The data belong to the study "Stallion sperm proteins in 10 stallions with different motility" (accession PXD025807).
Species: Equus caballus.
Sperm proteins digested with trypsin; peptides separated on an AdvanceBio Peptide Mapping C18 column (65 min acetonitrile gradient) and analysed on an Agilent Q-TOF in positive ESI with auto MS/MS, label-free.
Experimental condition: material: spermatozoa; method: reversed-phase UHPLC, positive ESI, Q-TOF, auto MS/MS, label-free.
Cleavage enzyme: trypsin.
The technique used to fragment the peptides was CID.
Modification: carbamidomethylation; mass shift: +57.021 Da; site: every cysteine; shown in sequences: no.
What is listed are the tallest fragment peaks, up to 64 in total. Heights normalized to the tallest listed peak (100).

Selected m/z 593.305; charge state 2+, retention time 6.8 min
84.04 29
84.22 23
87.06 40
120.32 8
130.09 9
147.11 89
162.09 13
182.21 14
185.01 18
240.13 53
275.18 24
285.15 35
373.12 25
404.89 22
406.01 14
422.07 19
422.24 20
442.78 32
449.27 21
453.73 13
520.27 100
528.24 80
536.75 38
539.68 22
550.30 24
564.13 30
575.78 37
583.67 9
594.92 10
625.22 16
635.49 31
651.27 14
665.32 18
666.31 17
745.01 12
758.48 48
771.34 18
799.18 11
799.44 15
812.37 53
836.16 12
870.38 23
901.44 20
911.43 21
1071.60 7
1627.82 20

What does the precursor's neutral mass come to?
In daltons, 1184.595, from (m/z − 1.00728) × 2.

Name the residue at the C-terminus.
Lysine, i.e. K.

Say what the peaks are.
y1 (147.11); y2 (275.18); y3 (422.24); y4 (550.30); y5 (665.32); y7 (901.44); y9(2+) (536.75); b3 (285.15); b8 (911.43); y1-17 (130.09); y9-17(2+) (528.24); Imm-N (87.06)

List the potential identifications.
LGNVHDQFQK, 99%

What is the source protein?
Serpin domain-containing protein (LOC100051301, A0A5F5PZN6), residues 78 to 87.

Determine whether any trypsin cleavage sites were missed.
No site was missed.

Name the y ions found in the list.
y1, y2, y3, y4, y5, y7 and y9.

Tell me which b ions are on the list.
b3 and b8.